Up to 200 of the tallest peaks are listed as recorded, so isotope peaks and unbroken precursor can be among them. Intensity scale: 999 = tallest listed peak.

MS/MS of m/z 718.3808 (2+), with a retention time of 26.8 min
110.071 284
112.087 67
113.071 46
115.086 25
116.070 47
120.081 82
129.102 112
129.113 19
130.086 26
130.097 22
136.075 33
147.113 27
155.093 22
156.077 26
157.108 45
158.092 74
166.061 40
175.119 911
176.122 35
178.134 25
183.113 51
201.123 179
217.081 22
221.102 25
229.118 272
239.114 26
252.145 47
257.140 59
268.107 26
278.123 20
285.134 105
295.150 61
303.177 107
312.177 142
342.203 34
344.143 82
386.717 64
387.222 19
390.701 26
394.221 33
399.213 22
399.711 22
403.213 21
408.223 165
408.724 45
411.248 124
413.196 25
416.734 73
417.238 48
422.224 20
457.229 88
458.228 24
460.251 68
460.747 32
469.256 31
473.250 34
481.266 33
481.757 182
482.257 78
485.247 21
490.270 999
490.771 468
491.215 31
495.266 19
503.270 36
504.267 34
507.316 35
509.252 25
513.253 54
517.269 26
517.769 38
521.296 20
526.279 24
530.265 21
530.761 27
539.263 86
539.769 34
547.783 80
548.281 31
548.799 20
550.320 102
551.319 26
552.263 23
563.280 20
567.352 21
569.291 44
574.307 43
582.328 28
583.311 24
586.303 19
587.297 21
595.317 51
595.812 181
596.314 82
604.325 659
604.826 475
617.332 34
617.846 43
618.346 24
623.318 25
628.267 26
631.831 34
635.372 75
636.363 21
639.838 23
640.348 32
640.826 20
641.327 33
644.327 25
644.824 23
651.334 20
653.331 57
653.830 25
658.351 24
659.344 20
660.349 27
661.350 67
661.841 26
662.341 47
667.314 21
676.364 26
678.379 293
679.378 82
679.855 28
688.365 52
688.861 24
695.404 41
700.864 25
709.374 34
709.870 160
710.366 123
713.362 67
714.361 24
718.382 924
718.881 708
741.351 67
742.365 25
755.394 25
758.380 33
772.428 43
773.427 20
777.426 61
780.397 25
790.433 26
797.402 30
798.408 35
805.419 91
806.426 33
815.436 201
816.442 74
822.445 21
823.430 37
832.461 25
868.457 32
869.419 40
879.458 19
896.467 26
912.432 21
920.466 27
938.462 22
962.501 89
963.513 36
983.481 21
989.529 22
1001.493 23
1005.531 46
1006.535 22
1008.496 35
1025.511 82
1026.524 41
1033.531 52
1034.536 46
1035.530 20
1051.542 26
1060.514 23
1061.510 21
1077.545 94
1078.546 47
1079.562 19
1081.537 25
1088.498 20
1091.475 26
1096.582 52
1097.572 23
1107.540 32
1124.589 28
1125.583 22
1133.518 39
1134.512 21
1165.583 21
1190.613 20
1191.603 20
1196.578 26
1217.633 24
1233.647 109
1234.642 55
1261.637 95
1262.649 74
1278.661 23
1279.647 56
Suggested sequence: LDLDFHQRVHR - 99%
PTMs: none
Chemical formula: C63H98N22O17
Calculated monoisotopic mass: 1434.7480 Da
Precursor mass error: -0.7 ppm
Share of listed intensity explained: 74%
Bonds covered: 10 of 10
Residues the ladder does not order: none
Peak assignments:
- imm(H), 110.071
- imm(R-NH3), 112.087
- imm(F), 120.081
- imm(R), 129.113
- y1-H2O, 157.108
- y1-NH3, 158.092
- y1, 175.119
- y1 isotope, 176.122
- a2, 201.123
- b2, 229.118
- int. FH-CO, 257.140
- int. FH, 285.134
- y2-NH3, 295.150
- y2, 312.177
- b3, 342.203
- int. DLD, 344.143
- y3-NH3, 394.221
- y6-NH3 2+, 408.223
- y6-NH3 2+ isotope, 408.724
- y3, 411.248
- int. FHQ, 413.196
- y6 2+, 416.734
- y6 2+ isotope, 417.238
- int. HQR, 422.224
- b4, 457.229
- b4 isotope, 458.228
- y7-NH3 2+, 481.757
- y7-NH3 2+ isotope, 482.257
- y7 2+, 490.270
- y7 2+ isotope, 490.771
- int. DLDF, 491.215
- b8 2+, 513.253
- int. HQRV, 521.296
- y8-NH3 2+, 539.263
- y8-NH3 2+ isotope, 539.769
- y8 2+, 547.783
- y8 2+ isotope, 548.281
- y4-NH3, 550.320
- y4-NH3 isotope, 551.319
- y4, 567.352
- int. FHQR, 569.291
- y9-H2O 2+, 595.317
- y9-NH3 2+, 595.812
- y9-NH3 2+ isotope, 596.314
- y9 2+, 604.325
- y9 2+ isotope, 604.826
- y10-NH3 2+, 653.331
- y10-NH3 2+ isotope, 653.830
- y10 2+, 661.841
- y5-NH3, 678.379
- y5-NH3 isotope, 679.378
- y5, 695.404
- precursor-H2O 2+, 709.374
- precursor-NH3 2+, 709.870
- precursor-NH3 2+ isotope, 710.366
- a6, 713.362
- a6 isotope, 714.361
- precursor 2+, 718.382
- precursor 2+ isotope, 718.881
- b6, 741.351
- y6-NH3, 815.436
- y6-NH3 isotope, 816.442
- y6, 832.461
- b7, 869.419
- y7-NH3, 962.501
- y7-NH3 isotope, 963.513
- b8-NH3, 1008.496
- b8, 1025.511
- y8-NH3, 1077.545
- y8-NH3 isotope, 1078.546
- a9, 1096.582
- b9-NH3, 1107.540
- b9, 1124.589
- b9 isotope, 1125.583
- y9-NH3, 1190.613
- a10, 1233.647
- a10 isotope, 1234.642
- b10, 1261.637
- b10 isotope, 1262.649

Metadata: The sample: run type: standard. Fragment ions were generated by HCD. Sample: chemically synthesised peptides.